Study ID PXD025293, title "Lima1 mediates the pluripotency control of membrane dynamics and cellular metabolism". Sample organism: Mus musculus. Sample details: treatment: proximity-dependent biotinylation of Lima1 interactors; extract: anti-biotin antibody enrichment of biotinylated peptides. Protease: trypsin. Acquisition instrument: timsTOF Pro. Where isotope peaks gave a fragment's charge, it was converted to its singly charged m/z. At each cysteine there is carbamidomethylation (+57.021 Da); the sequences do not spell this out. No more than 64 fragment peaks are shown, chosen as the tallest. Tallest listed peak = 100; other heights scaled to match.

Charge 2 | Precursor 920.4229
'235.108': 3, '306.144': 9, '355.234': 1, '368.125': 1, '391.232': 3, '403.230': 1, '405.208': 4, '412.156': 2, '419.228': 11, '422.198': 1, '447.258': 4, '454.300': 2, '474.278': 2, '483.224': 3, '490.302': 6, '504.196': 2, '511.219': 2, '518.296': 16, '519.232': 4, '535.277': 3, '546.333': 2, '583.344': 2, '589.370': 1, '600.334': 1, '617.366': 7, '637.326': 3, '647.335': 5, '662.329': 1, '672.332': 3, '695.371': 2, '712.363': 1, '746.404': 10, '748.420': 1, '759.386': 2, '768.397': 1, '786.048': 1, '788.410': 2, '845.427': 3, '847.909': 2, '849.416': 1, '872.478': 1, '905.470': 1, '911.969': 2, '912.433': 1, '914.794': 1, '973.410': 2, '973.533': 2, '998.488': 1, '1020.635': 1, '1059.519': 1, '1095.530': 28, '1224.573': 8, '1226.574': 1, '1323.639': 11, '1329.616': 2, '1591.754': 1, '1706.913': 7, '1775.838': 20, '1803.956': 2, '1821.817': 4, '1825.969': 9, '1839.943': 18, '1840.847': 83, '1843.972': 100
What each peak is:
403.230: y4
637.326: y6 +FS
845.427: y8 +HA
1329.616: y12
1591.754: y14 +YV
412.156: b3 +M[Oxidation]TY
511.219: b4 +V
1224.573: y11-H2O
483.224: a4
Best match: M[Oxidation]TYVSSFYHAFSGAQK
Match confidence: 55%
Alternative assignments: other 45%